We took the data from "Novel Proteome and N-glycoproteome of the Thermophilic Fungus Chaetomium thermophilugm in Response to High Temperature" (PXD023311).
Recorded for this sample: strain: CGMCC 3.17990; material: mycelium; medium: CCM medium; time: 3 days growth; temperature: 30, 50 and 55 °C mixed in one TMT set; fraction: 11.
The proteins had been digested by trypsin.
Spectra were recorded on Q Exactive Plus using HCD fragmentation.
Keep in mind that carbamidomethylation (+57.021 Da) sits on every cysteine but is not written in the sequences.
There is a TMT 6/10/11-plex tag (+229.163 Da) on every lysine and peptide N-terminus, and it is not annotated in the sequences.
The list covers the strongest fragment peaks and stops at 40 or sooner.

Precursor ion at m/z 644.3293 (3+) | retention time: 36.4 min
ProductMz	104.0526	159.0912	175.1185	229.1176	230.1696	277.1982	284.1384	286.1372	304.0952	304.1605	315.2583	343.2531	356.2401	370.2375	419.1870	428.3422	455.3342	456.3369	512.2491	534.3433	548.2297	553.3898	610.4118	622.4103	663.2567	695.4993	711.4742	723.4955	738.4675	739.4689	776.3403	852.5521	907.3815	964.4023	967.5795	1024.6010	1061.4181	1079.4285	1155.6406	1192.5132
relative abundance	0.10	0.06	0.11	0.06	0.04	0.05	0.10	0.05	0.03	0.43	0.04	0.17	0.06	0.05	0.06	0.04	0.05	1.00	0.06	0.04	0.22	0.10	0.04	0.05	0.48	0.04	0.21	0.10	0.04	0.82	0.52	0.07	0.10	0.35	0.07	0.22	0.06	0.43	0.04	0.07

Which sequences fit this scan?
LLPWLDGMLDEDER
Confidence: 99%

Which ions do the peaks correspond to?
104.0526 M immonium; 159.0912 W immonium; 175.1185 y1; 229.1176 internal-LD; 230.1696 tag ion; 284.1384 internal-PW; 286.1372 internal-LDG; 304.0952 internal-DGM; 304.1605 y2; 315.2583 a1; 343.2531 b1; 419.1870 y3; 428.3422 a2; 456.3369 b2; 512.2491 internal-PWLD; 548.2297 y4; 553.3898 b3; 663.2567 y5; 711.4742 a4; 739.4689 b4; 776.3403 y6; 852.5521 b5; 907.3815 y7; 964.4023 y8; 967.5795 b6; 1024.6010 b7; 1061.4181 y9-H2O; 1079.4285 y9; 1155.6406 b8; 1192.5132 y10

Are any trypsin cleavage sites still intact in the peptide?
None were missed.